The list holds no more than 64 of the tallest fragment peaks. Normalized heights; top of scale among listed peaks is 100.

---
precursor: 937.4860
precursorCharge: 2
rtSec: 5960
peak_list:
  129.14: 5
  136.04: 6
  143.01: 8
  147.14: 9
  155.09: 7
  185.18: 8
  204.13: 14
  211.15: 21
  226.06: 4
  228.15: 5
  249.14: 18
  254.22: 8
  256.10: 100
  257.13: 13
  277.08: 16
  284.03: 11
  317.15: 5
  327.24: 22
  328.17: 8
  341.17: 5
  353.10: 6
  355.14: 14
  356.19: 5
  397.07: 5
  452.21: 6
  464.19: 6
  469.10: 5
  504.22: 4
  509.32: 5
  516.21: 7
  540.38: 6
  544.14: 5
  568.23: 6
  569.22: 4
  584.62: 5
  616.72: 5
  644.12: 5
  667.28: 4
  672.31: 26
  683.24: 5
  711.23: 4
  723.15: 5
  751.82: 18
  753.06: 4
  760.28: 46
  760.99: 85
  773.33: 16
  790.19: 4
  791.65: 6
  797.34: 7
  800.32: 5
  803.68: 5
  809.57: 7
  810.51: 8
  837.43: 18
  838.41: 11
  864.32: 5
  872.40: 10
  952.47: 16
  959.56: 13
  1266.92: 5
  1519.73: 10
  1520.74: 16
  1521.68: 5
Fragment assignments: 147.14 = y1 | 204.13 = y2 | 317.15 = y3 | 464.19 = y4 | 837.43 = y8 | 952.47 = y9 | 683.24 = y13(2+) | 1519.73 = y15 | 760.28 = y15(2+) | 143.01 = b2 | 256.10 = b3 | 355.14 = b4 | 452.21 = b5 | 509.32 = b6 | 129.14 = y1-H2O | 228.15 = a3 | 327.24 = a4 | 751.82 = y15-H2O(2+) or y15-NH3(2+) | 356.19 = b4 iso1 | 838.41 = y8 iso1
Putative peptide: AALVPGVSQVDNGSDFLGK
Match probability: 0.99
PTMs: none; Formula: C82H132N22O28; Monoisotopic mass: 1872.9581 Da; Precursor mass error: -0.4 ppm; Intensity explained: 43%; Backbone bonds with an ion: 11 of 18; Protein: Ribosome assembly protein METTL17, mitochondrial (Mettl17, Q3U2U7); Species: Mus musculus; Precursor neutral mass: 1872.957 Da; Peptide ends: one end was not made by the enzyme; Stretches of unproven order: V7-V10, N12-D15

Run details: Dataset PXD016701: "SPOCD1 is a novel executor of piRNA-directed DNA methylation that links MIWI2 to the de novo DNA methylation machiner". The sample originates from Mus musculus. Sample conditions: material: foetal testis; time: embryonic day 16.5; genotype: wild type; treatment: benzonase; extract: anti-HA immunoprecipitation. Protease: trypsin. Instrument = Orbitrap Fusion Lumos; fragmentation = HCD. Fragment tolerance: 0.5 m/z.